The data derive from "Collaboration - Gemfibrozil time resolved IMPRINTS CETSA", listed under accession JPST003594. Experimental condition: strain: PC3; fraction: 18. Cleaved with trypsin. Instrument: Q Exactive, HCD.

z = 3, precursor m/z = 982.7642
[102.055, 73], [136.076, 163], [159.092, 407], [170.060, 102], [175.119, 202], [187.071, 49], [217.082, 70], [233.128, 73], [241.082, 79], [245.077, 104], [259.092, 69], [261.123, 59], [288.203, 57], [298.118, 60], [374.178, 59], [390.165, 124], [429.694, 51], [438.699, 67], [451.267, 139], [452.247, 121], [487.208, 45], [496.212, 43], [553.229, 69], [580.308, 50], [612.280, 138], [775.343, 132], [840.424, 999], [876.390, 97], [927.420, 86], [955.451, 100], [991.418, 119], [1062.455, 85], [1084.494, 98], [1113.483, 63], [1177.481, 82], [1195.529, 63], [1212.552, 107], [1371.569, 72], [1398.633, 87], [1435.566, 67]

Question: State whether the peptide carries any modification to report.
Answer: Yes, it is modified: a TMTpro tag on the N-terminus, oxidation on M1 and carbamidomethylation on C2.

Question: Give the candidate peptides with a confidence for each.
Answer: [TMTpro]-M[Oxidation]C[Carbamidomethyl]YTDADEELWQEDPYEYIR [99%]

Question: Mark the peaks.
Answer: y6 at 840.424, imm(W) at 159.092, y1 at 175.119, imm(Y) at 136.076, y3 at 451.267, b2 at 612.280, b3 at 775.343, int(PYE) at 390.165, b1 at 452.247, b5 at 991.418, y9 at 1212.552, int(DE) at 245.077, y7 at 955.451, y8 at 1084.494, b4 at 876.390, y10 at 1398.633, b5-CH4SO at 927.420, b6 at 1062.455, b7 at 1177.481, int(EE-H2O) at 241.082, int(PY-CO) at 233.128, imm(E) at 102.055, b9-CH4SO at 1371.569, int(TD) at 217.082, int(EE) at 259.092, int(PYEY) at 553.229, b9 at 1435.566, b7-CH4SO at 1113.483, y9-NH3 at 1195.529, int(PY) at 261.123, y2 at 288.203, y4 at 580.308, int(DA) at 187.071

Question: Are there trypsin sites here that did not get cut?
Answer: No.